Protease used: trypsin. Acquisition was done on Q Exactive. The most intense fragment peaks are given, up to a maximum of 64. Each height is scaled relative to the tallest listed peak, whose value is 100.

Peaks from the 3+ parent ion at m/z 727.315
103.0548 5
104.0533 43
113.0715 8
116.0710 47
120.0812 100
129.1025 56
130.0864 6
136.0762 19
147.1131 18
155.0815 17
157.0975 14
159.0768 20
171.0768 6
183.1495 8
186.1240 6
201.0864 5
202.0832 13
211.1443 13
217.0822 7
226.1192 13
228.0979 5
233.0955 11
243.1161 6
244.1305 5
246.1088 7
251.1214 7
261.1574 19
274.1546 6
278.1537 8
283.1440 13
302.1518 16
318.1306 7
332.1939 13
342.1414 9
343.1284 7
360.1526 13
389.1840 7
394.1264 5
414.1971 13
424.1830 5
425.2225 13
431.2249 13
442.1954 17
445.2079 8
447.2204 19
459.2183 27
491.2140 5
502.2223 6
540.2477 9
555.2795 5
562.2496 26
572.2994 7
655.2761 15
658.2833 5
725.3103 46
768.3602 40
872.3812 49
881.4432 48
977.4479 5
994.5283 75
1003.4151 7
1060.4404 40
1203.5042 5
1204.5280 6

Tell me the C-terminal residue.
Lysine [K].

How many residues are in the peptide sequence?
Residues: 20.

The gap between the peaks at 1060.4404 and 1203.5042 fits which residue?
Taking the difference yields 143.0638, in agreement with glutamate (E) with methylation, residue mass 143.0582.

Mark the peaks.
y1 (147.11), y2 (261.16), y3 (332.19), y4 (447.22), y5 (562.25), y6 (725.31), y7 (872.38), y8 (1003.42), y8++ (502.22), y9 (1060.44), y10 (1203.50), b2 (157.10), b4 (389.18), b10 (977.45), y1-NH3 (130.09), y2-NH3 (244.13), b7-H2O (658.28), a2 (129.10), int. PG (155.08), int. EA (201.09), int. SE (217.08), int. APG (226.12), int. MT (233.10), int. PGF (302.15), int. TSE (318.13), int. YDD (394.13), int. PGFE(+14.02) (445.21), immonium M (104.05), immonium F (120.08), immonium Y (136.08)

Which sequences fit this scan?
GVMTSEAPGFE(+14.02)GMFYDDANK [0.90]